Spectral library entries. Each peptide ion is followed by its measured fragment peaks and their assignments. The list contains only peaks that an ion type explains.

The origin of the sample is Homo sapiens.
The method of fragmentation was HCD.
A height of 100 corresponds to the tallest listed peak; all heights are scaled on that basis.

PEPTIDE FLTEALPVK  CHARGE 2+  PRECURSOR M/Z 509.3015
120.081 : 100 "imm(F)"
129.102 : 10 "y1-H2O"
130.086 : 11 "y1-NH3"
147.112 : 19 "y1"
169.133 : 13 "PV-CO internal"
197.128 : 10 "PV internal"
203.102 : 5 "TE-CO internal"
213.086 : 4 "TE-H2O internal"
215.138 : 6 "LT internal"
231.097 : 9 "TE internal"
233.164 : 86 "a2"
246.180 : 4 "y2"
261.159 : 17 "b2"
302.133 : 13 "TEA internal"
325.222 : 4 "y3-H2O"
343.233 : 80 "y3"
362.205 : 2 "b3"
415.216 : 4 "LTEA internal"
426.761 : 4 "y8-H2O++"
456.317 : 9 "y4"
527.353 : 21 "y5"
544.273 : 3 "b5-H2O"
638.382 : 3 "y6-H2O"
656.396 : 11 "y6"
757.442 : 53 "y7"
852.518 : 2 "y8-H2O"
Est. probability: 0.99

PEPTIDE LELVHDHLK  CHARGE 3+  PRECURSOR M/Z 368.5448
110.071 : 22 "imm(H)"
129.102 : 28 "y1-H2O"
130.086 : 22 "y1-NH3"
147.113 : 33 "y1"
185.165 : 27 "LV-CO internal"
213.160 : 6 "LV internal"
215.139 : 100 "a2"
225.123 : 7 "b2-H2O"
243.133 : 49 "b2"
251.150 : 15 "HL internal"
253.093 : 25 "HD internal"
260.196 : 17 "y2"
316.169 : 15 "y5-H2O++"
325.174 : 56 "y5++"
365.703 : 7 "y6-H2O++"
374.708 : 29 "y6++"
390.151 : 9 "HDH internal"
397.255 : 32 "y3"
431.250 : 27 "y7++"
486.766 : 55 "y8-H2O++"
495.771 : 26 "y8++"
503.235 : 16 "HDHL internal"
512.282 : 32 "y4"
631.329 : 14 "y5-H2O"
649.340 : 67 "y5"
748.408 : 31 "y6"
826.418 : 7 "b7-H2O"
844.428 : 11 "b7"
Est. probability: 0.99